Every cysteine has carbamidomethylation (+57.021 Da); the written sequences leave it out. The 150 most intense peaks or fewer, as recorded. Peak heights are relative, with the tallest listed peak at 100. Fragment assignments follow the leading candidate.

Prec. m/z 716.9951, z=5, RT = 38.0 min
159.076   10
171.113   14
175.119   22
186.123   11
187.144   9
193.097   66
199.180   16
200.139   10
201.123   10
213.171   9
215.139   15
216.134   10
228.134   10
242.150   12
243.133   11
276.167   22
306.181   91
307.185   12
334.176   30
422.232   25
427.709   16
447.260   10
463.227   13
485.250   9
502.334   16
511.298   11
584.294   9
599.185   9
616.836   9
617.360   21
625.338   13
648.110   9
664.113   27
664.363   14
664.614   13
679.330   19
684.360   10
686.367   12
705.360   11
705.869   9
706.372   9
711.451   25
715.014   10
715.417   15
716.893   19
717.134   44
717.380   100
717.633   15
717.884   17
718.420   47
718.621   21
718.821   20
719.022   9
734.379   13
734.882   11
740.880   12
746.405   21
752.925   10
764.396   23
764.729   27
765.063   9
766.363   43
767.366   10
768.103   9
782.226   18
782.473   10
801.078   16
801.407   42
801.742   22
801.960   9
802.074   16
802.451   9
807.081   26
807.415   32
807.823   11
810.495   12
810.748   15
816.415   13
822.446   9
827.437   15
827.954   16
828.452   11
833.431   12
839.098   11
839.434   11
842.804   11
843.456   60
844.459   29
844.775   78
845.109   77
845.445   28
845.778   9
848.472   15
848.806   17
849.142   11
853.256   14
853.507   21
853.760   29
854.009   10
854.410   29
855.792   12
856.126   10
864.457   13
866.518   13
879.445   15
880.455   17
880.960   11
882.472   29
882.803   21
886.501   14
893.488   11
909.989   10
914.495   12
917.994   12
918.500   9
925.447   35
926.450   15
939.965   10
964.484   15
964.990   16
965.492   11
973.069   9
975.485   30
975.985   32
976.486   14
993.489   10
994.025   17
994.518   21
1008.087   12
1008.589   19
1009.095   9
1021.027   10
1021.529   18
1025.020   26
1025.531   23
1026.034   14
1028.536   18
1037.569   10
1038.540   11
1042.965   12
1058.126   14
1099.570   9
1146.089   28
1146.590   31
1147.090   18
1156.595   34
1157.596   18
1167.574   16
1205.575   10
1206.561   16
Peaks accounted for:
159.076  b(2)
175.119  y(1)
186.123  y(3)-18^2
422.232  y(7)^2
427.709  b(8)^2
447.260  internal YALV
463.227  b(9)^2
502.334  y(4)
511.298  b(5)
584.294  b(11)^2
617.360  y(5)
625.338  b(6)
686.367  y(13)^2
746.405  y(6)
827.954  y(16)^2
828.452  y(16)^2 isotope
843.456  y(7)
844.459  y(7) isotope
848.472  y(23)^3
848.806  y(23)^3 isotope
849.142  y(23)^3 2nd isotope
854.410  b(8)
914.495  y(8)
925.447  b(9)
926.450  b(9) isotope
1028.536  y(9)
1037.569  y(19)^2
1038.540  b(10)
1099.570  y(10)
1156.595  y(11)
1157.596  y(11) isotope
1167.574  b(11)
Call: GTRPVNNDALEIVKQKYALVSKGANAPEDLTLR
P(correct): 0.99
Modifications: none
Molecular formula: C156H262N46O50
Theoretical neutral mass: 3579.9373 Da
Precursor error: +0.5 ppm
Bond coverage: 19 of 32
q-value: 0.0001
Protein match: Trifunctional enzyme subunit alpha, mitochondrial (Mtpalpha, Q9V397)
Residues: 657-689
Residues the ladder does not order: G1-T2, R3-V5, N7-D8, I12-K14, Q15-Y17, A18-V20, S21-K22, L30-L32

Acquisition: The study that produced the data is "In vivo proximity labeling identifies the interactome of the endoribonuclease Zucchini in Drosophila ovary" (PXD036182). Taxon: Drosophila melanogaster. Experimental condition: material: ovary; genotype: transgenic Zucchini-TurboID; treatment: bait: Zucchini-TurboID; extract: streptavidin-enriched biotinylated peptides. Proteins were cut into peptides with trypsin. Acquisition details: instrument Orbitrap Eclipse, fragmentation HCD.